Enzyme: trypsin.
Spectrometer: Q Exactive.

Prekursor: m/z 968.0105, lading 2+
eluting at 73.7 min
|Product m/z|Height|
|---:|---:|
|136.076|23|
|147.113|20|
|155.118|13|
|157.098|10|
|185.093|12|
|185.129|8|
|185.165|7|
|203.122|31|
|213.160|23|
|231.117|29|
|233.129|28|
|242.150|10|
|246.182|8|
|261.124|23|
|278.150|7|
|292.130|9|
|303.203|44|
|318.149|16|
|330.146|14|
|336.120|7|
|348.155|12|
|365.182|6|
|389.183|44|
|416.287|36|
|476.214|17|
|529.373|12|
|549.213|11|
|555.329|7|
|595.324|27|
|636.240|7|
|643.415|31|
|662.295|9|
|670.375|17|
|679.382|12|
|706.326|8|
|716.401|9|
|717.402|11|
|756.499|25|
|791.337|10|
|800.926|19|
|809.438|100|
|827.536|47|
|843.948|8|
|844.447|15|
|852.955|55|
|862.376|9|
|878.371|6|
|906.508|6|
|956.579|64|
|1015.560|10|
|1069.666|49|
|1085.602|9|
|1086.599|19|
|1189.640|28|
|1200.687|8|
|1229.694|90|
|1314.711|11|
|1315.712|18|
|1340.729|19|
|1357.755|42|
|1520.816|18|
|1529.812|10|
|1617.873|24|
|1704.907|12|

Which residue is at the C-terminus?
Lysine [K].

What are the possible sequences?
VMSPYQC[Carbamidomethyl]LEALNILGVK
Conf.: 0.99

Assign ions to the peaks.
147.113 y1+, 246.182 y2+, 303.203 y3+, 416.287 y4+, 529.373 y5+, 643.415 y6+, 756.499 y7+, 827.536 y8+, 956.579 y9+, 1069.666 y10+, 1229.694 y11+, 1357.755 y12+, 679.382 y12++, 1520.816 y13+, 1617.873 y14+, 809.438 y14++, 1704.907 y15+, 852.955 y15++, 231.117 b2+, 318.149 b3+, 706.326 b6+, 1340.729 y12-NH3+, 670.375 y12-H2O++, 800.926 y14-NH3++, 843.948 y15-H2O++, 844.447 y15-NH3++, 203.122 a2+, 157.098 internal-GV, 185.093 internal-SP, 185.129 internal-AL, 233.129 internal-PY-CO, 261.124 internal-PY, 292.130 internal-YQ, 330.146 internal-SPY-H2O, 348.155 internal-SPY, 389.183 internal-PYQ, 476.214 internal-SPYQ, 549.213 internal-PYQC[Carbamidomethyl], 662.295 internal-PYQC[Carbamidomethyl]L, 791.337 internal-PYQC[Carbamidomethyl]LE, 136.076 Imm-Y

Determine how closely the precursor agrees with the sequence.
Computed m/z 968.0075, giving +3.1 ppm error.

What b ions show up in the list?
b2, b3 and b6.